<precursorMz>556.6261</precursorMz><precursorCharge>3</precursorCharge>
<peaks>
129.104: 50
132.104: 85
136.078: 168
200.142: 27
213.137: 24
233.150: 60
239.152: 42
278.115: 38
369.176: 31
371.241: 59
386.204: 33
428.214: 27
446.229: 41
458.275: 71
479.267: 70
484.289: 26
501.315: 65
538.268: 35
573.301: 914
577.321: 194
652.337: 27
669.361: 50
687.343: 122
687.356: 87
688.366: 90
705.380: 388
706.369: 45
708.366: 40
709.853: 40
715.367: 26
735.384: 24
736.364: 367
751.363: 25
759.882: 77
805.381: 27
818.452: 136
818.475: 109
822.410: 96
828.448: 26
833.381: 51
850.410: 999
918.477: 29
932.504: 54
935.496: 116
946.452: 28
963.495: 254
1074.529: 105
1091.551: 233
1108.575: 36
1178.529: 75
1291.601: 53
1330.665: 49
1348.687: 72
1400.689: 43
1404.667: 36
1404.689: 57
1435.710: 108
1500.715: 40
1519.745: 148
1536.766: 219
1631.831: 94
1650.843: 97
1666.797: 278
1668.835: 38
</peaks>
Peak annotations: {"y1": 132.104, "immonium Y": 136.078, "y2": 233.150, "internal-YN": 278.115, "b3": 371.241, "internal-QKE": 386.204, "internal-KEST": 446.229, "b4": 458.275, "internal-NIQK": 484.289, "b5": 573.301, "y5": 577.321, "y6": 705.380, "a6": 708.366, "b12-17(2+)": 709.853, "b6": 736.364, "b13-18(2+)": 759.882, "a7": 822.410, "b7-17": 833.381, "b7": 850.410, "y8": 932.504, "a8": 935.496, "b8": 963.495, "b9-17": 1074.529, "b9": 1091.551, "b11-18": 1330.665, "b11": 1348.687, "b12": 1435.710, "b13-17": 1519.745, "b13": 1536.766}
Assignment: RTLSDYNIQKESTL
Certainty: 99%
Modified residues: none; Calculated mass: 1666.8526 Da; Explained intensity: 71%; Bonds covered: 10 of 13; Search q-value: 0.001; Neutral mass: 1666.856 Da; Order not fixed by the main ion series: R1-L3, K10-E11

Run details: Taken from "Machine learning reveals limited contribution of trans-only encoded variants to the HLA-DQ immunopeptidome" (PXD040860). Species sampled: Homo sapiens. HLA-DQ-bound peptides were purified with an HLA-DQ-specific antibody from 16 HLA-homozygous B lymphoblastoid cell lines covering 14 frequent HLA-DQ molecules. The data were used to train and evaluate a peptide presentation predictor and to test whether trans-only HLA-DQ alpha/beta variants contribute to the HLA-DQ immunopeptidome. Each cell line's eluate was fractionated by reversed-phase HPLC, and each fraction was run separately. Sample conditions: run type: fraction series; strain: IHW09084; material: HLA-homozygous B lymphoblastoid cells; medium: RPMI with 15% fetal bovine serum and sodium pyruvate; extract: HLA-DQ-bound peptides (SPVL3 antibody affinity eluate); fraction: RP-HPLC fraction 20. A protease was not used on the sample before the peptides were measured. Instrument | TripleTOF 5600.